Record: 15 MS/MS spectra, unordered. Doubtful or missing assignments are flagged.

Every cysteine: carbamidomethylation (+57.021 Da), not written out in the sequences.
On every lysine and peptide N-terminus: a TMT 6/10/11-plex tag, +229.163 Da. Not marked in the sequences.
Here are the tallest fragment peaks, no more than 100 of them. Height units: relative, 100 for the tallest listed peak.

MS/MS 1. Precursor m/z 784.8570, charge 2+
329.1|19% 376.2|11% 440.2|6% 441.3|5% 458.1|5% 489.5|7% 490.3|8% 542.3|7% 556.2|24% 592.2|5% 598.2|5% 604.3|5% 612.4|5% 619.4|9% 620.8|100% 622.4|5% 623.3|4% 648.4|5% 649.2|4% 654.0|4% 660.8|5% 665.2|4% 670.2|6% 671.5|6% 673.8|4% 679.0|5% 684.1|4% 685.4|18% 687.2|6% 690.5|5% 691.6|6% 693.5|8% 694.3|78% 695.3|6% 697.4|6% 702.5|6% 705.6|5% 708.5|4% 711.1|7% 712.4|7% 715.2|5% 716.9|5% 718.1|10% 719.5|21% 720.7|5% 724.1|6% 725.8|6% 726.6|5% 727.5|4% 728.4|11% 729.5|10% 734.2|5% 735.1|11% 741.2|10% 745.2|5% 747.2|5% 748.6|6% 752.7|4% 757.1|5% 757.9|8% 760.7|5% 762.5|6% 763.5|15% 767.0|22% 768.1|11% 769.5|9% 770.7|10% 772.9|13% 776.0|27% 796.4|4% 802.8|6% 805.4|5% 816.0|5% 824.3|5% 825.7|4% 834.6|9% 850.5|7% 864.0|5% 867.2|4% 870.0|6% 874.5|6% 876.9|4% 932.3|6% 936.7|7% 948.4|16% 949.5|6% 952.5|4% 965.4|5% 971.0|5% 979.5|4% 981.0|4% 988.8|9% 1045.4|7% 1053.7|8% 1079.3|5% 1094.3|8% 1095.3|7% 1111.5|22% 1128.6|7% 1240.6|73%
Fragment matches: b8 (1240.6); precursor-H2O²⁺ (776.0); b7 or y8 (1111.5); y2 (329.1); b6 (948.4); b6 isotope (949.5); y3 (458.1)
Leading candidate: IDNDFNYEFY - secure
Precursor error: -2.5 ppm
Explained intensity: 17%
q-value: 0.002
Source protein: Complement component C7 (C7, A0ABK0M8W6)
Termini: one end was not made by the enzyme

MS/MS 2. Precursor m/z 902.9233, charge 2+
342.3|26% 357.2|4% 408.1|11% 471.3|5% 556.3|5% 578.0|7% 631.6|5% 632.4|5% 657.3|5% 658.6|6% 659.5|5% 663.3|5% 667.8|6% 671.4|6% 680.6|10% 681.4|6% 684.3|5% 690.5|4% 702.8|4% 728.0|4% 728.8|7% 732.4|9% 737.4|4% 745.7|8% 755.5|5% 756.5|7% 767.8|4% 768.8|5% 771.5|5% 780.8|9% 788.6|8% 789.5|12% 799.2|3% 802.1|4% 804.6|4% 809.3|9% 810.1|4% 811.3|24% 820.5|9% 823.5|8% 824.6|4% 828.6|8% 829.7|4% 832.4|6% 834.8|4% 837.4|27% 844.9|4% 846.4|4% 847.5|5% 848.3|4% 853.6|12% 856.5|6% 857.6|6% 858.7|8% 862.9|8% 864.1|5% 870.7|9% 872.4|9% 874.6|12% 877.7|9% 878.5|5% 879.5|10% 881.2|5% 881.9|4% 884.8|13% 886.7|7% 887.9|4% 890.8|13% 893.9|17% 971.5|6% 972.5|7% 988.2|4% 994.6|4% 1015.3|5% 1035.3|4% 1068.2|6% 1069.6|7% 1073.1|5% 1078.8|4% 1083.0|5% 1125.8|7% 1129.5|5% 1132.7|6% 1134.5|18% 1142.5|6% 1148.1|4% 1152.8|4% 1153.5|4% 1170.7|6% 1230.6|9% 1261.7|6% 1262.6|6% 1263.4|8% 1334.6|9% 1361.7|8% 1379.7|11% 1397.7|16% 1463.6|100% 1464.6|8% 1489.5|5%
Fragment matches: b10 (1463.6); y3 (342.3); b7 (1134.5); precursor-H2O²⁺ (893.9); b9 (1334.6); a4 (732.4); b10 isotope (1464.6); b8 (1263.4); y6 (671.4); y10 (1142.5); b3 (663.3); y4 (471.3); a5 (847.5); b6 (1035.3)
Leading candidate: SWCPDCVEAEPII - secure
Precursor error: -3.0 ppm
Explained intensity: 27%
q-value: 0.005
Termini: one end was not made by the enzyme

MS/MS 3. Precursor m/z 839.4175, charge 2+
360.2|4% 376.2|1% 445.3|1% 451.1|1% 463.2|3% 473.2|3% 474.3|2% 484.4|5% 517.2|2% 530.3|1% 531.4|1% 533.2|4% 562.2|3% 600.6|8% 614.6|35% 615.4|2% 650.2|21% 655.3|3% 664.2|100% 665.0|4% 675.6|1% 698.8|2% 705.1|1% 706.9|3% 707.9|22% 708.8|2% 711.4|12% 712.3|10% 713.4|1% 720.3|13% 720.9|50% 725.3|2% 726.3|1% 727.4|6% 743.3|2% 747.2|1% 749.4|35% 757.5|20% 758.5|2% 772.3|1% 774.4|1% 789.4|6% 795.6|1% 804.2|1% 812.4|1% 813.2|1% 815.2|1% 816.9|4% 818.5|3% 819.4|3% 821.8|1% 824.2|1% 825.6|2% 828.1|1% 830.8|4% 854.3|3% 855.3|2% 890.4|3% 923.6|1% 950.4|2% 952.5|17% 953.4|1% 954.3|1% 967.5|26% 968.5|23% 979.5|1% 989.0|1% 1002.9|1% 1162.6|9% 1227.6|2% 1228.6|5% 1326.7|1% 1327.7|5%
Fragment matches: b10²⁺ (664.2); b12²⁺ (749.4); b9²⁺ or y5 (614.6); b7 (967.5); b11²⁺ (720.3); y6 (711.4); b6 (854.3); b5 (725.3); b9 (1227.6); b6 isotope (855.3); b5 isotope (726.3)
Leading candidate: ADHGDELPYVIGY - secure
Precursor error: -2.6 ppm
Explained intensity: 44%
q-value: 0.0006
Termini: one end was not made by the enzyme

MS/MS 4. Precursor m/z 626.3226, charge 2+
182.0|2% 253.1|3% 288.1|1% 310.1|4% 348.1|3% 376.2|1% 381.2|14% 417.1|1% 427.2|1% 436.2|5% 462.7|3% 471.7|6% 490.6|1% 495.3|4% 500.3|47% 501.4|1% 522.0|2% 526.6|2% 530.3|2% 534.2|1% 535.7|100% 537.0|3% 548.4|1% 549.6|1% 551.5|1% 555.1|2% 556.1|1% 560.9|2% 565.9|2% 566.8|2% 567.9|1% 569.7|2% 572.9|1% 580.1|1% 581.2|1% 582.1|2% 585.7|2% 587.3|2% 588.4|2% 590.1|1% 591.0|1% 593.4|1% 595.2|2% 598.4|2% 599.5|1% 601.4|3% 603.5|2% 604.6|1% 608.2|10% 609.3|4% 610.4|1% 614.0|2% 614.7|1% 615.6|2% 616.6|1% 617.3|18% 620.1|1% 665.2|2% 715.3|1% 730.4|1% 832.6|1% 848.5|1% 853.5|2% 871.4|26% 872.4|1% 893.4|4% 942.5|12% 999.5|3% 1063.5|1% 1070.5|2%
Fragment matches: b6 (871.4); precursor-H2O²⁺ (617.3); y4 (381.2); b7 (942.5); y3 (310.1); b8 (999.5); y2 (253.1); b9 (1070.5); b6 isotope (872.4)
Leading candidate: DLEQGVAGAY - secure
Precursor error: -3.1 ppm
Explained intensity: 24%
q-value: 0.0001
Termini: one end was not made by the enzyme

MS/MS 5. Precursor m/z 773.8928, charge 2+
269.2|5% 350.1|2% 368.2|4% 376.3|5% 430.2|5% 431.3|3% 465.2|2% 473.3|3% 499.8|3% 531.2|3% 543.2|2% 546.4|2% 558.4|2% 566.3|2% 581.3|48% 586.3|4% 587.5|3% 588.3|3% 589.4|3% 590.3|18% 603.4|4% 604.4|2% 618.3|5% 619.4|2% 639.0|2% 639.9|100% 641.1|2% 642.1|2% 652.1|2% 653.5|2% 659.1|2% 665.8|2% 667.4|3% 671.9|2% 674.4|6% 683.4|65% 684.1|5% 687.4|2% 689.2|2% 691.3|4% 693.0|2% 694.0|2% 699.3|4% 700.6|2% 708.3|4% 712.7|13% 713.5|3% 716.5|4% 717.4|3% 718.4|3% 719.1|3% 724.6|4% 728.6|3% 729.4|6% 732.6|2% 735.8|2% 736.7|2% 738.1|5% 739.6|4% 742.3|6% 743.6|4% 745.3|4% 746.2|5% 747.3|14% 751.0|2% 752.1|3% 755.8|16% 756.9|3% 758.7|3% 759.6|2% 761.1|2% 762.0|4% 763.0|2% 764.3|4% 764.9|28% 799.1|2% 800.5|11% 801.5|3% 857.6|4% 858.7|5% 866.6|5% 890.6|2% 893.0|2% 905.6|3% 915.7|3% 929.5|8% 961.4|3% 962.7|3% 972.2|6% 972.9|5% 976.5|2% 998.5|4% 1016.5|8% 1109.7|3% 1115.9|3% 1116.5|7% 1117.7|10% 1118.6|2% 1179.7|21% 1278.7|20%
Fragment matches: precursor-H2O²⁺ (764.9); b9 (1179.7); b10 (1278.7); y6 (747.3); b6 (800.5); b7 (929.5); b8 (1016.5); a2 (430.2); y2 (269.2); y5 (618.3); b8-H2O (998.5); y3 (368.2); b4 (586.3); y4 (531.2); b6 isotope (801.5); y8 (961.4); a4 (558.4); b5 (687.4); y5 isotope (619.4)
Leading candidate: DLGATIESYVSY - secure
Precursor error: -3.6 ppm
Explained intensity: 23%
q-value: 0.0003
Termini: one end was not made by the enzyme

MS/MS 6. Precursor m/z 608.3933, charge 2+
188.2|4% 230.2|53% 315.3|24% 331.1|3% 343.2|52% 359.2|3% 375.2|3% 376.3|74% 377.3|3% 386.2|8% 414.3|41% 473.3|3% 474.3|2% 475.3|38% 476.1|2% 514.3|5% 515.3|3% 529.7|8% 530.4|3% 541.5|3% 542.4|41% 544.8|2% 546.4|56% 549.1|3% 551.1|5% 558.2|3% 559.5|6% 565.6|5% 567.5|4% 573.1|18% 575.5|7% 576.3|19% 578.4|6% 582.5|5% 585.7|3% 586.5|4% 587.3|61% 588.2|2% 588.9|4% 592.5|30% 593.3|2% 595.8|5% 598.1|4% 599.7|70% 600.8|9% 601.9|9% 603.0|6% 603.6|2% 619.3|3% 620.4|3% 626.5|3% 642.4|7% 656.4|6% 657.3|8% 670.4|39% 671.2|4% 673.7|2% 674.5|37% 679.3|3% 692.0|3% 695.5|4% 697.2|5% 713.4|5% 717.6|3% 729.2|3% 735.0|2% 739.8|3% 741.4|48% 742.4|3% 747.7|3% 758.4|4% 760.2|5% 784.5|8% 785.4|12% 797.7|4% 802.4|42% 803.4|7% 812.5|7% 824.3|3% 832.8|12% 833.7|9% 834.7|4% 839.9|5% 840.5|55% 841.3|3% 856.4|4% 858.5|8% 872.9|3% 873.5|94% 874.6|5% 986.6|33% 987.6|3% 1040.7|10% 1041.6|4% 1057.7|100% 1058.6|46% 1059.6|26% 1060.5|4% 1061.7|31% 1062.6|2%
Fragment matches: y6 (873.5); y1 (376.3); precursor-H2O²⁺ (599.7); y3 (546.4); b6 (840.5); b1 (343.2); b5 (741.4); y5 (802.4); b2 (414.3); b3 (542.4); b4 (670.4); y2 (475.3); y4 (674.5); a1 (315.3); y5-NH3 (785.4); y4-NH3 (657.3); a2 (386.2); y5 isotope (803.4); a3 (514.3); y6 isotope (874.6); b4 isotope (671.2); b5 isotope (742.4); y1-NH3 (359.2); y1 isotope (377.3)
Leading candidate: LAQQAVK - secure
Precursor error: -2.6 ppm
Explained intensity: 52%
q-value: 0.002
Source protein: Dolichyl-diphosphooligosaccharide--protein glycosyltransferase subunit 2 (Rpn2, P25235)
Termini: one end was not made by the enzyme

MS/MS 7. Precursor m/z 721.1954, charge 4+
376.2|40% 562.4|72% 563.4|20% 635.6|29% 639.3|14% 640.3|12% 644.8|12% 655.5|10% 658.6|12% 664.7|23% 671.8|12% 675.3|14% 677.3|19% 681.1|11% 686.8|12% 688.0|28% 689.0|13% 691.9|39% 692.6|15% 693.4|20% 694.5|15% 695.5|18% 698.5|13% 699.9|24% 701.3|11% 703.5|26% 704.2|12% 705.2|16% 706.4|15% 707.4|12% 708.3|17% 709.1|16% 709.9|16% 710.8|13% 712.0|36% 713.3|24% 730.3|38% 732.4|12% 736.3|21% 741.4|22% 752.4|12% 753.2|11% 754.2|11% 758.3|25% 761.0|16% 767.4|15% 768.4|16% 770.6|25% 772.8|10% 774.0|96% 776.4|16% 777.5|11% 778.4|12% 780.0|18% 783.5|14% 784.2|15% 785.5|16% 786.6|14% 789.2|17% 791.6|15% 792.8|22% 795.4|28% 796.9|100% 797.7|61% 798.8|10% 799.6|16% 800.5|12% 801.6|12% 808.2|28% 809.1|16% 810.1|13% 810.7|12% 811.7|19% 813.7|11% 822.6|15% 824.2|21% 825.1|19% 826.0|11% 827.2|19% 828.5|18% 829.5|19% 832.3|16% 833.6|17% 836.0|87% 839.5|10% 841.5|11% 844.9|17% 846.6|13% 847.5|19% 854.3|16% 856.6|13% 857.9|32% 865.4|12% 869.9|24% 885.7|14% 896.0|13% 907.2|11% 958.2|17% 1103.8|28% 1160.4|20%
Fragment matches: b11²⁺ (796.9); y2 (562.4); y1 (376.2); b9²⁺ (691.9); b18²⁺ (1103.8); b19²⁺ (1160.4); y2 isotope (563.4); b15²⁺ (958.2); y3 (675.3); y4 (732.4)
Leading candidate: SLGNIVVKLPLPPGAFSGLWK via the M+1 peak - secure
Explained intensity: 18%
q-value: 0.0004
Source protein: Acyl-CoA synthetase short-chain family member 3, mitochondrial (Acss3, A0A0G2K047)

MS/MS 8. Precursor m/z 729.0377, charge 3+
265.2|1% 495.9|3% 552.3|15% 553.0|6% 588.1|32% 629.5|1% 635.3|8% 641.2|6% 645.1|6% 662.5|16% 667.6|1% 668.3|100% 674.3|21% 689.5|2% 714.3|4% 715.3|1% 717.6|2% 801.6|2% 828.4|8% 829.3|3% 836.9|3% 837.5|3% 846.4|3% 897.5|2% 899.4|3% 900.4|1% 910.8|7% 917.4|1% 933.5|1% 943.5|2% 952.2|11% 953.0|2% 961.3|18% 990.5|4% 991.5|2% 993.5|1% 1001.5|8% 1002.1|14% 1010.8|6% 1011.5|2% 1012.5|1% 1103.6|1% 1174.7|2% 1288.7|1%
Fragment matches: b10²⁺ (588.1); b17²⁺ (961.3); b9²⁺ (552.3); b17-H2O²⁺ (952.2); b18-H2O²⁺ (1001.5); b16²⁺ (910.8); b11²⁺ (645.1); b18²⁺ (1010.8); b8 (990.5); b8²⁺ (495.9); b15²⁺ (836.9); y9 (1011.5); y8 (897.5); b5 (689.5); b8 isotope (991.5); b10 (1174.7); b11 (1288.7); y9 isotope (1012.5); b9 (1103.6)
Leading candidate: AGFALDEGLANPTDAFTVF - probable
Precursor error: -1.3 ppm
Explained intensity: 38%
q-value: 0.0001
Termini: one end was not made by the enzyme

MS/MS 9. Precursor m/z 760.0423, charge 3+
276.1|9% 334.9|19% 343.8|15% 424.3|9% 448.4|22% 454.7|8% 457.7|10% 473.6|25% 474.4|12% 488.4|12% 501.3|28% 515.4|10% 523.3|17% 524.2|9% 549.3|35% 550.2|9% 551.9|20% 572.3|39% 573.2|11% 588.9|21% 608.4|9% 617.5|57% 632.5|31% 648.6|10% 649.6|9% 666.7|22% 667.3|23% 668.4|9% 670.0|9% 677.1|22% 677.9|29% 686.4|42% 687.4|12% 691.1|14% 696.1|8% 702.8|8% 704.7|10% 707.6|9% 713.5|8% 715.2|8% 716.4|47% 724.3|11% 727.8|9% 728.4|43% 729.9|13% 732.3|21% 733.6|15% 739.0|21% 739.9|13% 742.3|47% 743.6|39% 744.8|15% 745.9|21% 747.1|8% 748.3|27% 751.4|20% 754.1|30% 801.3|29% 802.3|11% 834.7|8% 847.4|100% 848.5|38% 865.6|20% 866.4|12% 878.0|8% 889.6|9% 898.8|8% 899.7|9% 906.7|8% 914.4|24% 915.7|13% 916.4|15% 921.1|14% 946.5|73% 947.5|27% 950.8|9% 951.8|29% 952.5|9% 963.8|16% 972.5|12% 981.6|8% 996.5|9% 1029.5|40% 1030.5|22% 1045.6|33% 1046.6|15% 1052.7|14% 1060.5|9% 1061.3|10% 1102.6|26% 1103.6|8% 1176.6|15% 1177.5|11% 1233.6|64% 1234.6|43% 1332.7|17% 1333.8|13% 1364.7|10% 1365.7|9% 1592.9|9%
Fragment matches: b6 (847.4); b7 (946.5); y10 (1233.6); y10²⁺ (617.5); y12²⁺ (716.4); y10 isotope (1234.6); y5 (686.4); y8 (1029.5); b4 (572.3); b6 isotope (848.5); y4 (549.3); b8 (1045.6); precursor-H2O³⁺ (754.1); y6 (801.3); b3 (501.3); b7 isotope (947.5); b9 (1102.6); y7 (914.4); y8 isotope (1030.5); y3 (448.4); b5 (732.3); y9²⁺ (588.9); b9²⁺ (551.9); b14²⁺ (865.6); y11 (1332.7); b8 isotope (1046.6); y5²⁺ (343.8); y9 (1176.6); b17²⁺ (1052.7); y11 isotope (1333.8); y5 isotope (687.4); b16²⁺ or y17-H2O²⁺ (972.5); y6 isotope (802.3); y9 isotope (1177.5); b4 isotope (573.2); y8²⁺ (515.4); b11 (1364.7); y7²⁺ (457.7); b13 (1592.9); y15²⁺ (889.6); y4 isotope (550.2); b11 isotope (1365.7); y17²⁺ (981.6); b9 isotope (1103.6)
Leading candidate: SLAACDVVGFDLDHTLCR - secure
Precursor error: -1.5 ppm
Explained intensity: 57%
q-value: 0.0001
Source protein: 5'-nucleotidase domain-containing protein 1 (Nt5dc1, A0A9K3Y748)
Termini: one end was not made by the enzyme

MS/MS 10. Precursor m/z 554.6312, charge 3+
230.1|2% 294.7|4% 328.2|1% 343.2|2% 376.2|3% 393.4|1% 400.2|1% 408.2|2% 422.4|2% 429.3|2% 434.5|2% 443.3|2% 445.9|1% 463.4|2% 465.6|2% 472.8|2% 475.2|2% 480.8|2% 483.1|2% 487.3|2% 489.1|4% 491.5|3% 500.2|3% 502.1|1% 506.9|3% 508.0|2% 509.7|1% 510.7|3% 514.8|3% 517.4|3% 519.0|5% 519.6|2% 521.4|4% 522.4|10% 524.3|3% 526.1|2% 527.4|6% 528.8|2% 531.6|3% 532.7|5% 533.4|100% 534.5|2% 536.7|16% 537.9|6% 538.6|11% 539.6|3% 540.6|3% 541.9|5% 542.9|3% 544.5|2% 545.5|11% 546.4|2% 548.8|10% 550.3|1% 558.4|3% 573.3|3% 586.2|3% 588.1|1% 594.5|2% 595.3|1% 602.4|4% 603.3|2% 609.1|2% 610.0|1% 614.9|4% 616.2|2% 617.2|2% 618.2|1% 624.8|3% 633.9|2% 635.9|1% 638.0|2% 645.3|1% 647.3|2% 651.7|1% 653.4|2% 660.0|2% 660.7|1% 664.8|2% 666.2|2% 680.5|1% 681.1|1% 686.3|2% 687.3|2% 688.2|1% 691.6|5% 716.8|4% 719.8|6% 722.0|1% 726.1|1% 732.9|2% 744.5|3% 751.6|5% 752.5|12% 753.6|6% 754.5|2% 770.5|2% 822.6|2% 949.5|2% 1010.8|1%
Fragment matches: -
Leading candidate: no peptide assigned

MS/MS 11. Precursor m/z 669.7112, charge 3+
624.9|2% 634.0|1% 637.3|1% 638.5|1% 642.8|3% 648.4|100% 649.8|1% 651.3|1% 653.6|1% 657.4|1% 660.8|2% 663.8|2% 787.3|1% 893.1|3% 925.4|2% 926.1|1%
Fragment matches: y10²⁺ (660.8)
Leading candidate: ALNCVVGSQGM(ox)LKR - uncertain

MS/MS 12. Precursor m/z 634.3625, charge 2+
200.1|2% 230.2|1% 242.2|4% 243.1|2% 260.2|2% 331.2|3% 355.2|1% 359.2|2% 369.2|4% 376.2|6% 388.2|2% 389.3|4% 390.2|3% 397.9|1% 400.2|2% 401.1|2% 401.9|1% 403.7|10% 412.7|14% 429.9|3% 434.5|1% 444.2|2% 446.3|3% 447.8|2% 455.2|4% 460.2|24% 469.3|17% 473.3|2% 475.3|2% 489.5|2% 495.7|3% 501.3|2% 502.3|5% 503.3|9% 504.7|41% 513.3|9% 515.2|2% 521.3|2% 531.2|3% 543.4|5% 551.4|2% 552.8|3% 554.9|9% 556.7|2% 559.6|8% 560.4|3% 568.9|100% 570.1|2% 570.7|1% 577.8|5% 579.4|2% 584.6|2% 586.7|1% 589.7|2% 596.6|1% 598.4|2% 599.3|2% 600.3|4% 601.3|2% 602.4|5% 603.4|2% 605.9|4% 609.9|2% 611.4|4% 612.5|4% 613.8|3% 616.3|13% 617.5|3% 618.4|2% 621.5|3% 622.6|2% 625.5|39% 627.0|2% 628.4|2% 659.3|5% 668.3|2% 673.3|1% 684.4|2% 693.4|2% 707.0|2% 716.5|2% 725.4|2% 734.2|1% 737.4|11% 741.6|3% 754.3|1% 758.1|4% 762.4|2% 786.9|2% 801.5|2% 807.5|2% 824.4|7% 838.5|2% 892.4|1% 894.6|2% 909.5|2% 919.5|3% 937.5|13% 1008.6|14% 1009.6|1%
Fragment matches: b9²⁺ (568.9); b8²⁺ (504.7); precursor-H2O²⁺ (625.5); b7-H2O²⁺ (460.2); b7²⁺ (469.3); b6²⁺ (412.7); b8 (1008.6); b7 (937.5); b5 (737.4); b6-H2O²⁺ (403.7); y5-H2O (513.3); b6 (824.4); b3 (543.4); y2-H2O (242.2); y9²⁺ (455.2); b4 (600.3); b7-H2O (919.5); b1 (359.2); y7 (725.4); b4 isotope (601.3); b8 isotope (1009.6)
Leading candidate: EALGHSIAQL - secure
Precursor error: -2.4 ppm
Explained intensity: 60%
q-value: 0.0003
Termini: one end was not made by the enzyme

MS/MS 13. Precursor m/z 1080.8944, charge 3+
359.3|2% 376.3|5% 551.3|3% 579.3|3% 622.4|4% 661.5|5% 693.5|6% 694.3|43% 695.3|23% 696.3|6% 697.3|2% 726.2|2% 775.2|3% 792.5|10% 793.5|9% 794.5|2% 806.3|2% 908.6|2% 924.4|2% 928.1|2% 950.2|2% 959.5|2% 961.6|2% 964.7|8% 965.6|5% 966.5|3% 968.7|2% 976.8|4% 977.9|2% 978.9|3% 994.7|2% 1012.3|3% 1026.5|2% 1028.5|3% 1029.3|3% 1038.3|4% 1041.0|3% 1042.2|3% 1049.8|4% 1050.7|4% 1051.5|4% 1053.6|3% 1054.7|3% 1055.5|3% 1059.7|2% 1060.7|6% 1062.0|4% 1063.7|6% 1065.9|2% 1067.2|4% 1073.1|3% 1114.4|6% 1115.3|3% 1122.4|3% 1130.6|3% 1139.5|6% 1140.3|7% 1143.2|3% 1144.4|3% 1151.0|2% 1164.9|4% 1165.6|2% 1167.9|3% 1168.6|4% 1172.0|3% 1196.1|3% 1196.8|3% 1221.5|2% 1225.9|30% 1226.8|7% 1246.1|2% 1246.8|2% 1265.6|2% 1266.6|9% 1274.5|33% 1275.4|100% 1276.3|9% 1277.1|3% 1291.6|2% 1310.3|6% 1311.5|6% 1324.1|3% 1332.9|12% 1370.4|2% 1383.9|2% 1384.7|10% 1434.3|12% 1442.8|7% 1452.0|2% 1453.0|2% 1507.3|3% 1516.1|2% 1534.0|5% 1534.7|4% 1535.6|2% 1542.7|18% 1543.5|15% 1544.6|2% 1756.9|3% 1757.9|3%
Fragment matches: b4 (694.3); y19²⁺ or b19²⁺ (1274.5); b4 isotope (695.3); y5 (792.5); b19-NH3²⁺ (1266.6); y7 (964.7); y4 (693.5); b20²⁺ (1310.3); y1 (376.3); y7 isotope (965.6); y3 (622.4); y14²⁺ (1049.8); b3 (579.3); a3 (551.3); b21²⁺ (1383.9); b1 (359.3)
Leading candidate: EGYN(deam)GYTGAFQCLVEKGDVAFVK - favoured; or EGYNGYTGAFQ(deam)CLVEKGDVAFVK - outside chance

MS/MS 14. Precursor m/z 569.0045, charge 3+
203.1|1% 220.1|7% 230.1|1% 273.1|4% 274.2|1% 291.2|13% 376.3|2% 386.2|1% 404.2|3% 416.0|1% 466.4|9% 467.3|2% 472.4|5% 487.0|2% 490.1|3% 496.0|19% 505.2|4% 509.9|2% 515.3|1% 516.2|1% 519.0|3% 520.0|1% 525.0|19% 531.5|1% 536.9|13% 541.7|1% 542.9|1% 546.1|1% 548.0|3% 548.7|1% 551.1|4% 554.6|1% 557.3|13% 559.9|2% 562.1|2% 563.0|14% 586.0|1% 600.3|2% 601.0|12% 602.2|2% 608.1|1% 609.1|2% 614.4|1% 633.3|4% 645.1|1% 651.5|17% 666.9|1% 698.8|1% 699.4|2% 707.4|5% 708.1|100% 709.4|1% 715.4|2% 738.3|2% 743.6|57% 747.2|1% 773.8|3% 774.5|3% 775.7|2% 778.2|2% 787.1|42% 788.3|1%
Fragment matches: b8²⁺ (708.1); b9²⁺ (743.6); b10²⁺ (787.1); y7²⁺ (496.0); b7²⁺ (651.5); precursor-H2O³⁺ (563.0); y3 (291.2); b5²⁺ (536.9); b6²⁺ (601.0); y2 (220.1); y5 (505.2); y6 (633.3); y3-H2O (273.1); y4 (404.2); b4 (715.4)
Leading candidate: VSWIKQTIASN - secure
Precursor error: -3.5 ppm
Explained intensity: 72%
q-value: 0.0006
Source protein: Serine protease 1 (PRSS1, P00760)
Termini: one end was not made by the enzyme

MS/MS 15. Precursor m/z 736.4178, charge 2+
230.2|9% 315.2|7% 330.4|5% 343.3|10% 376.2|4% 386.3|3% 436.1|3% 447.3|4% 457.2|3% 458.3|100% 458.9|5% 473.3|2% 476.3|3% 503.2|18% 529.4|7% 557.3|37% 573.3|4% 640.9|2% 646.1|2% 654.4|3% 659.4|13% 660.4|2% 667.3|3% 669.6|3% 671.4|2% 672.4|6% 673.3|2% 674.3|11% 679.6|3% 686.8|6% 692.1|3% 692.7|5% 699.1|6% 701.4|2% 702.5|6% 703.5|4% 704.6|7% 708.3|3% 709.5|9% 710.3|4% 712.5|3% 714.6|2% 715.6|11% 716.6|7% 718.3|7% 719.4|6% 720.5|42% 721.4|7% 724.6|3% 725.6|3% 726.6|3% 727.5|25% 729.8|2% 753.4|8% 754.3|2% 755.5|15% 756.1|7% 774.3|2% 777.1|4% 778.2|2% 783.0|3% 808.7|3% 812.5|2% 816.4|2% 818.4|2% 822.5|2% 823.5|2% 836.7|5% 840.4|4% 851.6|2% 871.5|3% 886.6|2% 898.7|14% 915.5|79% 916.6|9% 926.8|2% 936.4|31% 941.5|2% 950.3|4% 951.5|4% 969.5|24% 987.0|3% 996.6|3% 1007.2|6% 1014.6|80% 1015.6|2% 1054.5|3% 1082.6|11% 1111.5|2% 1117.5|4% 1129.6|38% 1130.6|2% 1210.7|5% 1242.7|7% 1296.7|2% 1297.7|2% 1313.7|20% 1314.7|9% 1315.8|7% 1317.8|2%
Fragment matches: b2 (458.3); y9 (1014.6); y8 (915.5); y10 (1129.6); b3 (557.3); precursor-H2O²⁺ (727.5); b7 (969.5); y4 (503.2); b8 (1082.6); b1 (343.3); y8 isotope (916.6); b5 (753.4); a1 (315.2); a3 (529.4); b9 (1210.7); b7-H2O (951.5); b6 (840.4); y9-H2O (996.6); b4 (654.4); y7 (818.4); y9 isotope (1015.6); b6-H2O (822.5); y10-H2O (1111.5); y10 isotope (1130.6); b10 (1297.7); b5 isotope (754.3)
Leading candidate: IDVPVSEIQSR - secure
Precursor error: -2.3 ppm
Explained intensity: 54%
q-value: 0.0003
Termini: one end was not made by the enzyme

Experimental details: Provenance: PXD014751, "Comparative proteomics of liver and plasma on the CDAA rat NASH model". The biological material was derived from Rattus norvegicus. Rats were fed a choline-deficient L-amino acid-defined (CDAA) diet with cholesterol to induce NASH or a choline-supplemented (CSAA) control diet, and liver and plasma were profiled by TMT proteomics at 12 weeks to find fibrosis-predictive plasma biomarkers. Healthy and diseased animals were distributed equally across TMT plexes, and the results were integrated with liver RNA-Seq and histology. Conditions of this sample: strain: Han Wistar (RjHan:WI); time: 12 weeks on diet; diet: CDAA and CSAA animals mixed in one TMT plex. For digestion, trypsin was used. Acquisition: CID on Orbitrap Fusion Lumos. Fragments were measured at unit resolution, so match them within 0.5 m/z.